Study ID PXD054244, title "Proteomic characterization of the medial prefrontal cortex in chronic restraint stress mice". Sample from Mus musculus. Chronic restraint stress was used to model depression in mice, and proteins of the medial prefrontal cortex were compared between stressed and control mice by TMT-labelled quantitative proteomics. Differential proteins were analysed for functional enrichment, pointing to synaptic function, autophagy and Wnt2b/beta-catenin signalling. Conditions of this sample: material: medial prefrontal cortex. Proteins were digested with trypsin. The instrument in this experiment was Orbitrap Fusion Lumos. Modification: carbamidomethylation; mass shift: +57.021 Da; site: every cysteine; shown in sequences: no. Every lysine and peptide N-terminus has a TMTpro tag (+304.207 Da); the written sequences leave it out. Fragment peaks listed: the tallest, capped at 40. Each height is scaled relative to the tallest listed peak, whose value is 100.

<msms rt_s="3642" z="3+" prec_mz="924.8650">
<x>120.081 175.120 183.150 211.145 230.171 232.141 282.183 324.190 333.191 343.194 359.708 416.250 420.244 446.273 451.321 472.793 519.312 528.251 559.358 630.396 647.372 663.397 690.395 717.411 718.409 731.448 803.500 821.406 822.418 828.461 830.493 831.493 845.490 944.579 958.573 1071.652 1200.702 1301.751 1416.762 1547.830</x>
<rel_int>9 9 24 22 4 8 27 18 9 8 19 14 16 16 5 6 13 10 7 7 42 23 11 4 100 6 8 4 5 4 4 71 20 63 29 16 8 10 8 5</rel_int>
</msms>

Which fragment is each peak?
mz,ion
175.120,y1
183.150,int LP-CO
211.145,int LP
232.141,y2
282.183,int PLA
333.191,y3
420.244,b1
446.273,y4
519.312,b2
528.251,int PLAMD
559.358,y5
630.396,y6
647.372,b3
718.409,b4
731.448,y7
803.500,a5
828.461,y8-NH3
831.493,b5
845.490,y8
944.579,b6
958.573,y9
1071.652,y10
1200.702,y11
1301.751,y12
1416.762,y13
1547.830,y14

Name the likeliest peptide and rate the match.
#1 DVQAILPLAMDTEIINTAILTGR (90%)

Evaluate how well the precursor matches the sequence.
theoretical_mz=924.8549; error=+11.0 ppm.

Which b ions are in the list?
b1, b2, b3, b4, b5 and b6.